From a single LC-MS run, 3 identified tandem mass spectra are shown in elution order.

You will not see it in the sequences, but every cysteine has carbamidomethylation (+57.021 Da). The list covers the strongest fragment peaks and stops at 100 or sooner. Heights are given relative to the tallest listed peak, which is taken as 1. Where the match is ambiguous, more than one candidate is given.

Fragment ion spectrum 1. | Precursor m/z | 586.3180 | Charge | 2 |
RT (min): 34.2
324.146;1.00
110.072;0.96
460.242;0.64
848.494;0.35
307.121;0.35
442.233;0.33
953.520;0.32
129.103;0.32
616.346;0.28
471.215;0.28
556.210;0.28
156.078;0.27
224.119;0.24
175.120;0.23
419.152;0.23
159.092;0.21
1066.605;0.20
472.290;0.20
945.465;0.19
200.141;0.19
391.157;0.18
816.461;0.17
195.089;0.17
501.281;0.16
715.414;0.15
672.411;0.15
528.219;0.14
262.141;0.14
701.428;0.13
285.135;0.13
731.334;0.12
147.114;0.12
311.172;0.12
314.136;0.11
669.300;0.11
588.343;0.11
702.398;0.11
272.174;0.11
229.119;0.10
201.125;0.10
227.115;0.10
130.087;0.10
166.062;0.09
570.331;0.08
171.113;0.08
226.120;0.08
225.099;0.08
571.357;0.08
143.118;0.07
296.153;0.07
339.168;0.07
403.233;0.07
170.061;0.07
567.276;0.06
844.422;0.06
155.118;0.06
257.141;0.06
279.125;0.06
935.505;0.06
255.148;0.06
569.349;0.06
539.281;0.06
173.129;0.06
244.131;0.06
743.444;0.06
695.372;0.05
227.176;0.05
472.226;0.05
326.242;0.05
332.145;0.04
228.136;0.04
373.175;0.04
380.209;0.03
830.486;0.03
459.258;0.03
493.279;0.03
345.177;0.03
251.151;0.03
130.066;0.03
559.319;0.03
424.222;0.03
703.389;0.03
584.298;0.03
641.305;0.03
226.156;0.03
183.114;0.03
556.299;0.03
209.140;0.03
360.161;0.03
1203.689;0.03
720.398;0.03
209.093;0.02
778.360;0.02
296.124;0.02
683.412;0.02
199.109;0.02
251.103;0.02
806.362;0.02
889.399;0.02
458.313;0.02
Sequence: WHFIKPTN(deam)K
Confidence: 99%
Runners-up: none in contention
Peak labels: 110.072 [imm(H)], 129.103 [y1-H2O], 130.087 [y1-NH3], 147.114 [y1], 159.092 [imm(W)], 244.131 [y2-H2O], 262.141 [y2], 296.124 [internal PTN(deam)-H2O], 296.153 [a2], 314.136 [internal PTN(deam)], 324.146 [b2], 345.177 [y3-H2O], 442.233 [y4-H2O], 460.242 [y4], 471.215 [b3], 493.279 [y8++], 570.331 [y5-H2O], 584.298 [b4], 588.343 [y5], 683.412 [y6-H2O], 695.372 [b5-NH3], 701.428 [y6], 830.486 [y7-H2O], 848.494 [y7]

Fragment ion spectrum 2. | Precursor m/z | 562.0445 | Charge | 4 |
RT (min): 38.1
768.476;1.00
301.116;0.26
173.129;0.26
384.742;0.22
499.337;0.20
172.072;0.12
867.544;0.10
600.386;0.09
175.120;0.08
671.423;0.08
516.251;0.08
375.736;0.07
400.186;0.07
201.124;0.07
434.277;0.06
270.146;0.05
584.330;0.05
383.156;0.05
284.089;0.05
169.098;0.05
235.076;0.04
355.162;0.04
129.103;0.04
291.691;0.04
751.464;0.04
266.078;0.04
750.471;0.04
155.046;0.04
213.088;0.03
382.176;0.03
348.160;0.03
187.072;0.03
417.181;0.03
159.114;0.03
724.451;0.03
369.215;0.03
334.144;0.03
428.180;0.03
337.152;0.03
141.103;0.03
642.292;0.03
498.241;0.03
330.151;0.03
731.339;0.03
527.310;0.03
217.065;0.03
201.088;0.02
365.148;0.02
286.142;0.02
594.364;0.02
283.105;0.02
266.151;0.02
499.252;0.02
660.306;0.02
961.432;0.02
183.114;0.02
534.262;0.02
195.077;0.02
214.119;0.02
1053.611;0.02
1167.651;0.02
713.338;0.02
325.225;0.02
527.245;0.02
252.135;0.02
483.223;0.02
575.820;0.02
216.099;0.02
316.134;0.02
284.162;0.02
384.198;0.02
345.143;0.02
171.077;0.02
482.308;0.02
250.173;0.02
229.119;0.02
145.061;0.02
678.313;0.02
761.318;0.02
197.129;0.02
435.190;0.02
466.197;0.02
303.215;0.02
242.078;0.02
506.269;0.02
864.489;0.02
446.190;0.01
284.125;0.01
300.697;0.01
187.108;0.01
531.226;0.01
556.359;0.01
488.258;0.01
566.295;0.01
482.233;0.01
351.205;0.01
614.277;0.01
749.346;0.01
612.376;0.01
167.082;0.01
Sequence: SLM(ox)SVSGAETVNGEVPATPVKR
Confidence: 99%
Runners-up: none in contention
Peak labels: 141.103 [internal PA-CO], 145.061 [internal SG], 159.114 [internal SV-CO], 169.098 [internal PA], 172.072 [internal NG], 173.129 [a2], 175.120 [y1], 183.114 [b2-H2O], 187.072 [internal GE], 187.108 [internal SV], 197.129 [internal VP], 201.088 [internal AE], 201.124 [b2], 214.119 [internal VN], 216.099 [internal SGA], 217.065 [internal M(ox)S-H2O], 229.119 [internal EV], 235.076 [internal M(ox)S], 250.173 [y4++], 252.135 [internal PAT-H2O], 270.146 [internal PAT], 283.105 [internal NGE-H2O], 284.162 [b3-CH4SO], 286.142 [internal GEV], 291.691 [y5-H2O++], 300.697 [y5++], 301.116 [internal NGE], 303.215 [y2], 316.134 [internal M(ox)SV-H2O], 325.225 [internal PVK], 330.151 [b3-H2O], 334.144 [internal M(ox)SV], 345.143 [internal SGAE], 348.160 [b3], 369.215 [internal VPAT], 375.736 [y7-H2O++], 384.742 [y7++], 400.186 [internal VNGE], 417.181 [b4-H2O], 434.277 [y8++], 435.190 [b4], 482.308 [y4-NH3], 499.337 [y4], 506.269 [a5], 516.251 [b5-H2O], 527.310 [y10++], 534.262 [b5], 575.820 [y11-NH3++], 584.330 [y11++], 594.364 [internal PATPVK], 600.386 [y5], 660.306 [b7-H2O], 671.423 [y6], 678.313 [b7], 731.339 [b8-H2O], 749.346 [b8], 750.471 [y7-H2O], 768.476 [y7], 867.544 [y8], 961.432 [b10-H2O], 1053.611 [y10], 1167.651 [y11]

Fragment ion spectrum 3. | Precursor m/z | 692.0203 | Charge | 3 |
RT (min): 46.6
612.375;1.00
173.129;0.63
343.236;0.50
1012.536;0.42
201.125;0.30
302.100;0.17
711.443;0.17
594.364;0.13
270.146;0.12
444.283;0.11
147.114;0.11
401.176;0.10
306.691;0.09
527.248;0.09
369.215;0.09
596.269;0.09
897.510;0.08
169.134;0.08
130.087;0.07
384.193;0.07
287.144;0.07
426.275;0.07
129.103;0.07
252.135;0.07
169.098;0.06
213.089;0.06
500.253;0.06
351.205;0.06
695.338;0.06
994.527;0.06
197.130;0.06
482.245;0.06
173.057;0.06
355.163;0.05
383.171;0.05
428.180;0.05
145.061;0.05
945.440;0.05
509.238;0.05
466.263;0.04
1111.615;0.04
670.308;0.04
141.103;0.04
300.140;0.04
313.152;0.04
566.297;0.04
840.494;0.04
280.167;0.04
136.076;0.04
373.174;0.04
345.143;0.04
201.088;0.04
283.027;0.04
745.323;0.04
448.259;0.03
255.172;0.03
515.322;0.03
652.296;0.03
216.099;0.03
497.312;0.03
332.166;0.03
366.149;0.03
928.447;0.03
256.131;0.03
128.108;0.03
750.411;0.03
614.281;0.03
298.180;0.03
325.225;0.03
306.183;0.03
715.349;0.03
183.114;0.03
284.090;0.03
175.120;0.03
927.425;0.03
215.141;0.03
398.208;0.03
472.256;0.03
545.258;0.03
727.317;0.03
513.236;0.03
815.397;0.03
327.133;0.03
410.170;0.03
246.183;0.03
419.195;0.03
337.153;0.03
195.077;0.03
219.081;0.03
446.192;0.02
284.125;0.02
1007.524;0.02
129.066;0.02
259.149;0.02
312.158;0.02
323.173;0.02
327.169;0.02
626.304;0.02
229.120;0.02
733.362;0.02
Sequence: SLMSVSGAETVN(deam)GEVPATPVK
Confidence: 99%
Runners-up: none in contention
Peak labels: 129.066 [internal GA], 129.103 [y1-H2O], 130.087 [y1-NH3], 141.103 [internal PA-CO], 145.061 [internal SG], 147.114 [y1], 169.098 [internal PA], 169.134 [internal VP-CO], 173.057 [internal N(deam)G], 173.129 [a2], 183.114 [b2-H2O], 197.130 [internal VP], 201.088 [internal AE], 201.125 [b2], 216.099 [internal SGA], 219.081 [internal MS], 229.120 [internal EV], 246.183 [y2], 252.135 [internal PAT-H2O], 270.146 [internal PAT], 284.090 [internal N(deam)GE-H2O], 298.180 [y6-NH3++], 302.100 [internal N(deam)GE], 306.691 [y6++], 325.225 [y3-H2O], 332.166 [b3], 343.236 [y3], 345.143 [internal SGAE], 369.215 [internal VPAT], 373.174 [internal TVN(deam)G], 419.195 [b4], 426.275 [y4-H2O], 444.283 [y4], 497.312 [y5-H2O], 500.253 [b5-H2O], 515.322 [y5], 594.364 [y6-H2O], 612.375 [y6], 711.443 [y7], 715.349 [b8-H2O], 733.362 [b8], 840.494 [y8], 897.510 [y9], 945.440 [b10-H2O], 994.527 [y10-H2O], 1012.536 [y10], 1111.615 [y11]

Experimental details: Sampled organism(s): Homo sapiens. Proteolysis: trypsin. Precursors were fragmented using HCD.